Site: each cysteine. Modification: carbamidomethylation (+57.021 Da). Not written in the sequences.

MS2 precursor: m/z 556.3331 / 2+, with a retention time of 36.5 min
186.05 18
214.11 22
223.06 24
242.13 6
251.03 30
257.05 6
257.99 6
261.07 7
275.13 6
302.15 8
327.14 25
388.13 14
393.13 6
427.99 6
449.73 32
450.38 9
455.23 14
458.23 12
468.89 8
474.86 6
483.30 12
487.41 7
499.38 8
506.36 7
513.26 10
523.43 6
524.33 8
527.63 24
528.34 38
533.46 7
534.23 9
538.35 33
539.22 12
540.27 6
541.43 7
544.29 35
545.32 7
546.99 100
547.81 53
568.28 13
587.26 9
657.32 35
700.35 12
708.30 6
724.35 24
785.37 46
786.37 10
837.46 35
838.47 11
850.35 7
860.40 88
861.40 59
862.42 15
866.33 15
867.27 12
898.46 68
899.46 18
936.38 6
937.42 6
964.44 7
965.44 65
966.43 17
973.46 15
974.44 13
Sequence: NVLQLRLQQ
Reliability: 99%
Modified residues: none
Formula: C48H86N16O14
Mass error: +0.6 ppm
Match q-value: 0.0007
Assignments: 186.05 [a2], 214.11 [b2], 257.05 [y2-18], 275.13 [y2], 327.14 [b3], 388.13 [y3], 393.13 [y6^2], 449.73 [y7^2], 455.23 [b4], 483.30 [b8^2], 499.38 [y8^2], 544.29 [y4], 545.32 [y4 M+1], 546.99 [p-18^2], 568.28 [b5], 657.32 [y5], 724.35 [b6], 785.37 [y6], 786.37 [y6 M+1], 837.46 [b7], 838.47 [b7 M+1], 898.46 [y7], 899.46 [y7 M+1], 965.44 [b8], 966.43 [b8 M+1]

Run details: The sample: run type: standard; material: synthetic tryptic peptide pool. Instrument: Orbitrap Fusion ETD, CID. Low-resolution MS/MS; allow 0.5 m/z on fragment masses. The sample consists of synthetic peptides.